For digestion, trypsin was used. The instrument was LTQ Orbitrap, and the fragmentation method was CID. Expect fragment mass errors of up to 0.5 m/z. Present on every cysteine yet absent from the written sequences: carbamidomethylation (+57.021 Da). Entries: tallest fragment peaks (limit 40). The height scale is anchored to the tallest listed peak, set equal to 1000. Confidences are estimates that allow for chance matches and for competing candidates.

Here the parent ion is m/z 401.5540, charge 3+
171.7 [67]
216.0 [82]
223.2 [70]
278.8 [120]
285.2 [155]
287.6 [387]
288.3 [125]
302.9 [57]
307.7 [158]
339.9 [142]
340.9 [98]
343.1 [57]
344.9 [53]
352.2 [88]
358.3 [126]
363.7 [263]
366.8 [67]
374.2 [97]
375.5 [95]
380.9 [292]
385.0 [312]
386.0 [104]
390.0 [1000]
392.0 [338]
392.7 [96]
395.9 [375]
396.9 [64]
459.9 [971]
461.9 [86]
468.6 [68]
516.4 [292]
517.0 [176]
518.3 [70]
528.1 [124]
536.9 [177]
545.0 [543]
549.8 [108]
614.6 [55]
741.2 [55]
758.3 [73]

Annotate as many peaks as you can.
y8++ = 459.9, y10++ = 545.0, y5++ = 287.6, p-H2O+++ = 395.9, y9++ = 516.4, y10+++ = 363.7, b3 or y2-H2O = 285.2, y5-H2O++ = 278.8, y3 = 374.2, y6++ = 352.2, b7 = 758.3, y4++ = 223.2

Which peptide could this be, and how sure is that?
NGLSKEEAAKR (0.99)

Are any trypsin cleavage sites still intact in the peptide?
2: after K5 and K10.

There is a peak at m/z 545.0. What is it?
At m/z 545.0 the ion is y10++, which denotes the last 10 residues (GLSKEEAAKR), charge 2+.